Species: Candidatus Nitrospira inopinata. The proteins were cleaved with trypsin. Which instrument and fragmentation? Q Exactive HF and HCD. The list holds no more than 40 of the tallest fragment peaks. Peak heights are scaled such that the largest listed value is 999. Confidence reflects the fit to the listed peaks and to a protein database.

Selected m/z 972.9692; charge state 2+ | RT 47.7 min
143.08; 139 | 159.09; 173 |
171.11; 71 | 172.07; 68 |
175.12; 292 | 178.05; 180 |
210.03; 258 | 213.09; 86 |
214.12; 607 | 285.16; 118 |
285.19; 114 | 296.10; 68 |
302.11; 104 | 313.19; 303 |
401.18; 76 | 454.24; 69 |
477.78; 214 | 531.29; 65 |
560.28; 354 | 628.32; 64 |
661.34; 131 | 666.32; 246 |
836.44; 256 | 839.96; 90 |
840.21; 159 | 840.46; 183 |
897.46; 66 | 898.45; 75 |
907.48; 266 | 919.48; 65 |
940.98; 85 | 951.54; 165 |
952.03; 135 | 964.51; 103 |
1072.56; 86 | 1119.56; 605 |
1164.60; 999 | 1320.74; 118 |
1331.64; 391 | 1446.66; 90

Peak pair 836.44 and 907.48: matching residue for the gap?
With a residue mass of 71.04, alanine (A) matches the gap of 71.04.

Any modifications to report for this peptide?
Yes, the peptide carries carbamylation on the N-terminus.

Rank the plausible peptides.
(carb)-VAVWDPDPDAPAHAVADR 0.85

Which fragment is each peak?
y1 at 175.12, y5 at 531.29, y8 at 836.44, y9 at 907.48, y9(2+) at 454.24, y11 at 1119.56, y11(2+) at 560.28, y13 at 1331.64, y13(2+) at 666.32, y14 at 1446.66, b1 at 143.08, b2 at 214.12, b3 at 313.19, a3 at 285.19, AV internal at 171.11, DP internal at 213.09, WD internal at 302.11, VWD internal at 401.18, imm(W) at 159.09

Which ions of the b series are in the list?
b1, b2 and b3.